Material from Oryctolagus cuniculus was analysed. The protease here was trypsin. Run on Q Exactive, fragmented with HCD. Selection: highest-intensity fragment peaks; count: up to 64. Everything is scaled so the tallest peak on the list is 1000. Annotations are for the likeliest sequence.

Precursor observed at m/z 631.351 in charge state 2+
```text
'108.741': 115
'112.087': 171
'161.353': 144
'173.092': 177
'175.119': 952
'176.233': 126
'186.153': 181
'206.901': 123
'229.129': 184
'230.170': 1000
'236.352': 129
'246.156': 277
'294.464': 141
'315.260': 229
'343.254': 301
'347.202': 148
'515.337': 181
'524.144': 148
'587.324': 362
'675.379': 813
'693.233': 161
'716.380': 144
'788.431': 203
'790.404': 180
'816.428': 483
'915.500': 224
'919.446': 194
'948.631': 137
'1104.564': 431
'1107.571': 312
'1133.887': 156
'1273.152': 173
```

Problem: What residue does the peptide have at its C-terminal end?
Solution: Arginine, R.

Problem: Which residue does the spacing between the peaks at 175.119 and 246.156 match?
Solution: Difference 71.037, in line with alanine (A) (residue mass 71.037).

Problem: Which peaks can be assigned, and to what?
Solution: Imm-R-NH3 = 112.087, internal-TA = 173.092, y1 = 175.119, y2-NH3 = 229.129, intact tag = 230.170, y2 = 246.156, a1 = 315.260, b1 = 343.254, y3 = 347.202, b3 = 587.324, y7 = 675.379, a6 = 788.431, y8 = 790.404, b6 = 816.428, b7 = 915.500, y9 = 919.446

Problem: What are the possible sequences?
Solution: [TMT6plex]-LEDAGTVTAR (very high)

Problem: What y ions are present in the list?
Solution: y1, y2, y3, y7, y8 and y9.

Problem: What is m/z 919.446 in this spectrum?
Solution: The peak at m/z 919.446 is the ion y9, which here means the last 9 residues (EDAGTVTAR), charge 1+.